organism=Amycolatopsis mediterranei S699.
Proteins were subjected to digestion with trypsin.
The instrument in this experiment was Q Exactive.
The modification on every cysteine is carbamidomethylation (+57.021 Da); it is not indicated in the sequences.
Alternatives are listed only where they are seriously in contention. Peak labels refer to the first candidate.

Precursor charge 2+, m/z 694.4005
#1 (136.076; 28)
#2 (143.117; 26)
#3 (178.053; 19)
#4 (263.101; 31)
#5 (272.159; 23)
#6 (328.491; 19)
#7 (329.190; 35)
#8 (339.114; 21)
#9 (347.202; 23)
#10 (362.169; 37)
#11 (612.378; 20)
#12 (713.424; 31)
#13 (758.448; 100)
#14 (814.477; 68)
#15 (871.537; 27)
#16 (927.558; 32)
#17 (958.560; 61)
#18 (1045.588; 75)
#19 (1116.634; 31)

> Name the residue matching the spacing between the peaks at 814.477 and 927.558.
Difference 113.081, in line with leucine or isoleucine (L/I) (residue mass 113.084).

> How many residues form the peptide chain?
Residues: 13.

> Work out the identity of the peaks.
329.19 y3 +PGR, 612.38 y6 +ALV, 713.42 y7 +T, 814.48 y8 +T, 927.56 y9 +I, 263.10 b2 +FD, 362.17 b3 +V

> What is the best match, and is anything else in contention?
FDVVITTALVPGR
Confidence: 0.99

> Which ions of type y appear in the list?
y3, y6, y7, y8 and y9.

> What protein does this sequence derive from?
NAD(P) transhydrogenase subunit alpha part 1 (RAM_10625, A0A9R0NU36), residues 253 to 265.

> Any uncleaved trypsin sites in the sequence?
None.